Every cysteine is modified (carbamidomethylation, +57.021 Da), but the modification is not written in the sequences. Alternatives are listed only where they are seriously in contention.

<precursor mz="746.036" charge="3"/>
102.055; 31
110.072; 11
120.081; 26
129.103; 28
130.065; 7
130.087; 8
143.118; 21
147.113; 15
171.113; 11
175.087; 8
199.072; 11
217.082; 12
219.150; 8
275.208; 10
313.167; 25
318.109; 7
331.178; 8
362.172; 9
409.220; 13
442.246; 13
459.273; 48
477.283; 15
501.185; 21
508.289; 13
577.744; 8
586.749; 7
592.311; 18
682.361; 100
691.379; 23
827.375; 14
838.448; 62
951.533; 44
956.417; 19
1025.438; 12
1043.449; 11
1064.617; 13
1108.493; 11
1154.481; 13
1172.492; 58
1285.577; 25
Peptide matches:
1) AVTHVGM(ox)DESEIIFVDW(ox)KK, 50%
Peak assignments:
* 838.45 = y6
* 1172.49 = b11
* 459.27 = y3-H2O
* 951.53 = y7
* 102.06 = immonium E
* 129.10 = y1-H2O
* 120.08 = immonium F
* 1285.58 = b12
* 691.38 = y5
* 143.12 = a2
* 956.42 = b9
* 592.31 = y4
* 477.28 = y3
* 147.11 = y1
* 827.38 = b8
* 508.29 = b5
* 409.22 = b4
* 1154.48 = b11-H2O
* 1064.62 = y8
* 1025.44 = b10-H2O
* 217.08 = int ES
* 110.07 = immonium H
* 1108.49 = b11-CH4SO
* 171.11 = b2
* 1043.45 = b10
* 199.07 = int ES-H2O
* 275.21 = y2
* 362.17 = int FVD
* 331.18 = int W(ox)K
* 577.74 = b11-H2O++
* 130.09 = y1-NH3
* 318.11 = int DW(ox)
* 586.75 = b11++

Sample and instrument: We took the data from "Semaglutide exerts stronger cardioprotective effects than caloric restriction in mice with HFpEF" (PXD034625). Material from Mus musculus was analysed. Proteolysis was carried out with trypsin. The peptide ions were fragmented by HCD.